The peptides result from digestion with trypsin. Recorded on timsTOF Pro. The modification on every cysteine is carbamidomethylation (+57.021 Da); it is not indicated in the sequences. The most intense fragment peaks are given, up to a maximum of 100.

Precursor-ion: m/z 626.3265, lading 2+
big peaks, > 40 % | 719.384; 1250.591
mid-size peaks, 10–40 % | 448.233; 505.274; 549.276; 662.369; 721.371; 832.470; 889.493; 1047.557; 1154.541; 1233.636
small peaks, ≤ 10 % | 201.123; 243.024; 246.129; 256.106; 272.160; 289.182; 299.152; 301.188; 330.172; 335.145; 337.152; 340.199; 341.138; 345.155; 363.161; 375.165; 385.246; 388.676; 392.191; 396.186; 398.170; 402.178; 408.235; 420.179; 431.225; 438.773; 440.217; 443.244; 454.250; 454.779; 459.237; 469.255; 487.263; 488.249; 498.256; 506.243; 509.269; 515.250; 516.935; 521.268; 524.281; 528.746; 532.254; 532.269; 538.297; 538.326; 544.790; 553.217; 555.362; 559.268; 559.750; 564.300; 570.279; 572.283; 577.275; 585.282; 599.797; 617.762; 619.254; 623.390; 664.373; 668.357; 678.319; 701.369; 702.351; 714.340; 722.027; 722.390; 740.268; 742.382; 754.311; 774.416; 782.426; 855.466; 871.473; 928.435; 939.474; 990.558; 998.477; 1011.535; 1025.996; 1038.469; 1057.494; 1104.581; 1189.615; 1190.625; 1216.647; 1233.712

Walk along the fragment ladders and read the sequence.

Since the precursor at m/z 626.3265 has charge 2+, its neutral mass is 1250.638 Da.

y ladder, starting at 19.018 for water plus a proton, read from the C-terminus:
y2 335.145: +316.127 = possibly C(+57.02) + R (order not shown)
y3 448.233: +113.088 = L/I
y4 549.276: +101.043 = T
y5 662.369: +113.093 = L/I
y6 719.384: +57.015 = G
y7 832.470: +113.086 = L/I
y8 889.493: +57.023 = G
y9 990.558: +101.065 = T
y(n) 1104.581: +114.023 = a gap consistent with N, or G + G
Mass difference, last y ion to MH+: 147.06 = F

Partial sequence: F[114.023]TGLGLTL[316.127]. Mass does not tell L from I, so L stands for either.

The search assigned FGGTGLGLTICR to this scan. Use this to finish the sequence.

114.023: GG, 114.043 by calculation
316.127: C[+57.0215]R, 316.132 by calculation
The whole peptide comes to 1250.644 Da, against 1250.638 measured.

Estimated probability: 99%
Peak labels:
- y2, 335.145
- y3, 448.233
- y4, 549.276
- y5, 662.369
- y6, 719.384
- y7, 832.470
- y8, 889.493
- y9, 990.558
- y10, 1047.557
- y10^2+, 524.281
- y11, 1104.581
- b4, 363.161
- y4-NH3, 532.254
- y6-H2O, 701.369
- y6-NH3, 702.351
- y8-H2O, 871.473
- y9-NH3^2+, 487.263
- b4-H2O, 345.155
- b5-H2O, 402.178
- b7-H2O, 572.283
- TGL internal, 272.160
- LGLT internal, 385.246
- LTIC internal, 488.249